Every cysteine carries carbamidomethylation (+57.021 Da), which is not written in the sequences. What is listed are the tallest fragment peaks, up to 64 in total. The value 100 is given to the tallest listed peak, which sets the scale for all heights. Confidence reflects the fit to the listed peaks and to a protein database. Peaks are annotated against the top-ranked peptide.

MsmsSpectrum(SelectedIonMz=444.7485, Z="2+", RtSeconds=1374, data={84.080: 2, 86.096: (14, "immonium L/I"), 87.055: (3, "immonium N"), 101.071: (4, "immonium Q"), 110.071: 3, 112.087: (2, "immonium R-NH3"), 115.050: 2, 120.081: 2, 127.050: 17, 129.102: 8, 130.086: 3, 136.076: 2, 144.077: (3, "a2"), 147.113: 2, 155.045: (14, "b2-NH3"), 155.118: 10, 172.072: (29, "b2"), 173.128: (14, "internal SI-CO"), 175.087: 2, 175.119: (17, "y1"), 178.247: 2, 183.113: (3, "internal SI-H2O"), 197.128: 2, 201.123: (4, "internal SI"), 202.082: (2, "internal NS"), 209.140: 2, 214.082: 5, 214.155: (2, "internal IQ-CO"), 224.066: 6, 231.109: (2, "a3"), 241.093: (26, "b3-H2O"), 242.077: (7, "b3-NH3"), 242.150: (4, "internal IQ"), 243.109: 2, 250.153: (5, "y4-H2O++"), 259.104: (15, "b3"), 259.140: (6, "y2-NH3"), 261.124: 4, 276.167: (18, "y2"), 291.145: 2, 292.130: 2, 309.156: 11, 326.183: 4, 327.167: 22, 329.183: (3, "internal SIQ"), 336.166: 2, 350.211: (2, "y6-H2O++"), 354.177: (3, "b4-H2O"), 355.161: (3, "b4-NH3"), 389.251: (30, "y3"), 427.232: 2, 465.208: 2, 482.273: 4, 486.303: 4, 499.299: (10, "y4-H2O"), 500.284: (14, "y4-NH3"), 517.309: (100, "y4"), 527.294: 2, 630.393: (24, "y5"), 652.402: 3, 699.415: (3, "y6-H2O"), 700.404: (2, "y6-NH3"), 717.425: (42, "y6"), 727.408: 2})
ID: GNSIQITR
Confidence in the match: firm
Alternatives: none found
Elemental formula: C36H65N13O13
Bonds covered: 6 of 7
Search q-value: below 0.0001
Order not fixed by the main ion series: G1-N2

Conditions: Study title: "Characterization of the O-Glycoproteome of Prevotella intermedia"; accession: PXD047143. Taxonomy: Prevotella intermedia ATCC 25611 = DSM 20706. Sample conditions: strain: ATCC 25611. Protease used: trypsin. Tandem mass spectra were obtained on Orbitrap Fusion Lumos.